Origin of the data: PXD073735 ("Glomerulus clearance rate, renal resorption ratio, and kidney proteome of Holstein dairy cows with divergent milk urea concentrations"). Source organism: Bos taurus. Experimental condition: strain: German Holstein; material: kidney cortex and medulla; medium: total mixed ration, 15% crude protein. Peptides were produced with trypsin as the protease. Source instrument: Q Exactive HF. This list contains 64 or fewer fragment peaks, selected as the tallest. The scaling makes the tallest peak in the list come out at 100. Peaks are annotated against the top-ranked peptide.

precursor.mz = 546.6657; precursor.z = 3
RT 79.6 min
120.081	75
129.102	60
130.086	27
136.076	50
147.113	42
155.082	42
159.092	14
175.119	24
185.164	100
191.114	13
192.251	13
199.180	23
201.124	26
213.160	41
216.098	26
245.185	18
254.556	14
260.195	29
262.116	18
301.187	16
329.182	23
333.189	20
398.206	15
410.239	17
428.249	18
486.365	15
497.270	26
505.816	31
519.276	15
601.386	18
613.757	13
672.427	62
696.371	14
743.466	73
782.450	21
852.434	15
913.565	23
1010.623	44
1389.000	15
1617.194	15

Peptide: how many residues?
Length: 17 residues.

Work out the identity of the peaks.
- 147.11: y1 +K
- 260.20: y2 +L
- 486.37: y4 +LL
- 601.39: y5 +D
- 672.43: y6 +A
- 743.47: y7 +A
- 913.57: y9 +GL
- 1010.62: y10 +P
- 505.82: y10++
- 213.16: b2 +VL
- 428.25: b5 +SGA
- 129.10: y1-H2O
- 130.09: y1-NH3
- 410.24: b5-H2O
- 185.16: a2
- 155.08: internal PG
- 201.12: internal LS
- 216.10: internal SGA
- 329.18: internal LSGA

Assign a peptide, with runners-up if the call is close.
VLSGALSPGLAADLLLK (prob. 99%)

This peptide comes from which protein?
MMAA protein (MMAA, A6QQI8), residues 398 to 414.

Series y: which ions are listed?
y1, y2, y4, y5, y6, y7, y9 and y10.

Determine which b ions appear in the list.
b2 and b5.